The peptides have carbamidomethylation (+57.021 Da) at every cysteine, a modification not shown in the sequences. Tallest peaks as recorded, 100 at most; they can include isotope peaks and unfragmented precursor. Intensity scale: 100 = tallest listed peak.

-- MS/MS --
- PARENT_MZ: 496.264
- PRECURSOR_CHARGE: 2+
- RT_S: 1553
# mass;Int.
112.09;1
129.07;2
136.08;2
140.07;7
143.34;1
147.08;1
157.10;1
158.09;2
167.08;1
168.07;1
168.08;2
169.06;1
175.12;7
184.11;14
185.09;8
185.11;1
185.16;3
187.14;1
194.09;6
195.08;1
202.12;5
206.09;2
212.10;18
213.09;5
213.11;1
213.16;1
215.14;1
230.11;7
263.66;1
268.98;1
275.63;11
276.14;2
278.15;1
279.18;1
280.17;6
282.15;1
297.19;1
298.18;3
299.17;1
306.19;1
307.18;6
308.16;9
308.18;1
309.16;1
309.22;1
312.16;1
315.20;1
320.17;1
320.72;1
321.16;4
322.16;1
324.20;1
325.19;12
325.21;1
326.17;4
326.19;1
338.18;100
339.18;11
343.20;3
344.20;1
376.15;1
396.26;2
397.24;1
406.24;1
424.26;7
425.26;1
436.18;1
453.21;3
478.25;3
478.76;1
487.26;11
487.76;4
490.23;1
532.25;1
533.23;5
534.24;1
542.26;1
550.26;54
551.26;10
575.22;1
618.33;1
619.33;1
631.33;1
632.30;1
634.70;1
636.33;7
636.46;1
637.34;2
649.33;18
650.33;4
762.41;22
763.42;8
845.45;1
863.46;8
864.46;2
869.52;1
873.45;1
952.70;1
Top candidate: QTIVPDYR
Certainty: near certain, 99%
Alternative assignments: n/a
Modified residues: none; Formula: C44H70N12O14; Matched intensity: 80%; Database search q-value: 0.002; Order taken from the database: none
Peak annotations:
y1 175.12
y2 338.18
y3 453.21
y4 550.26
y4(2+) 275.63
y5 649.33
y6 762.41
y7 863.46
b2 230.11
b3 343.20
y1-17 158.09
y2-18 320.17
y2-17 321.16
y3-17 436.18
y4-18 532.25
y4-17 533.23
y5-17 632.30
y7-18 845.45
b2-18 212.10
b2-17 213.09
b3-18 325.19
b3-17 326.17
b4-18 424.26
b6-18 636.33
a2 202.12
a3 315.20
precursor-18(2+) 487.26
internal-IV-28 185.16
internal-TI-28 187.14
internal-IV 213.16
internal-TI 215.14
internal-PDY 376.15
Imm-R-17 112.09
Imm-Y 136.08
b2-18+i 213.11
y4(2+)+i 276.14
y2-17+i 322.16
b3-18+i 326.19
y2+i 339.18
b3+i 344.20
b4-18+i 425.26
precursor-18(2+)+i 487.76
y4-17+i 534.24
y4+i 551.26
b6-18+i 637.34
y5+i 650.33
y6+i 763.42
y7+i 864.46

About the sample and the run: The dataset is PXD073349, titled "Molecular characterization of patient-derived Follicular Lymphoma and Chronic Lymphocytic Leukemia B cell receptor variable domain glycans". Origin (species): Homo sapiens. Sample details: material: B cell receptor immunoglobulin (gel band); isotype: IgG. Proteolysis was carried out with trypsin. Acquisition instrument: Orbitrap Exploris 480.